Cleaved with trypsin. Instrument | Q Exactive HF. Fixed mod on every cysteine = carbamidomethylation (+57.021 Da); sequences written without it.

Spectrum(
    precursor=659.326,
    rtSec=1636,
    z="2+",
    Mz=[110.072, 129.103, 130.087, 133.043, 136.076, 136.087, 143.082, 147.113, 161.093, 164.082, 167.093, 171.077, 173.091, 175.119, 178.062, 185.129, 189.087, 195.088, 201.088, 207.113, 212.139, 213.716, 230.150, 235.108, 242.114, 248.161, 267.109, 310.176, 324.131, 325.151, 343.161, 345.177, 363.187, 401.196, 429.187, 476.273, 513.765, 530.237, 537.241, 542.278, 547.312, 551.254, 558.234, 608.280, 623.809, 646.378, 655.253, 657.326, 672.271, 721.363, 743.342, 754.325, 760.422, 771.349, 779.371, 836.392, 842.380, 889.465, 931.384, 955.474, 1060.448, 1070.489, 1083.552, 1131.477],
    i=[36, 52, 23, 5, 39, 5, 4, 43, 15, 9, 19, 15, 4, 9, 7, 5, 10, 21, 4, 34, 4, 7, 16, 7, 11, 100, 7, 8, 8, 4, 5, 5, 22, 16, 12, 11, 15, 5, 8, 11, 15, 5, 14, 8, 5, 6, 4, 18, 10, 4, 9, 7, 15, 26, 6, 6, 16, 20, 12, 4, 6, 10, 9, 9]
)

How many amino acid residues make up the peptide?
It has 12 residues.

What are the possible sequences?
{"AYGHENVALDTK": "confident, 99%"}

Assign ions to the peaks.
110.07,H immonium
129.10,y1-H2O
130.09,y1-NH3
136.08,Y immonium
147.11,y1
167.09,int. GH-CO
185.13,int. AL
195.09,int. GH
207.11,a2
230.15,y2-H2O
235.11,b2
248.16,y2
267.11,int. HE
324.13,int. GHE
325.15,int. ENV-H2O
343.16,int. ENV
345.18,y3-H2O
363.19,y3
401.20,a4
429.19,b4
476.27,y4
513.77,y9(2+)
530.24,a5
542.28,y10(2+)
547.31,y5
558.23,b5
623.81,y11(2+)
646.38,y6
655.25,b6-NH3
672.27,b6
754.33,b7-NH3
760.42,y7
771.35,b7
842.38,b8
889.47,y8
955.47,b9
1070.49,b10
1083.55,y10

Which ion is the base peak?
m/z 248.161 is assigned as y2, that is, the last 2 residues (TK), charge 1+.

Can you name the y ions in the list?
y1, y2, y3, y4, y5, y6, y7, y8, y9, y10 and y11.

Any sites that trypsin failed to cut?
Count: 0.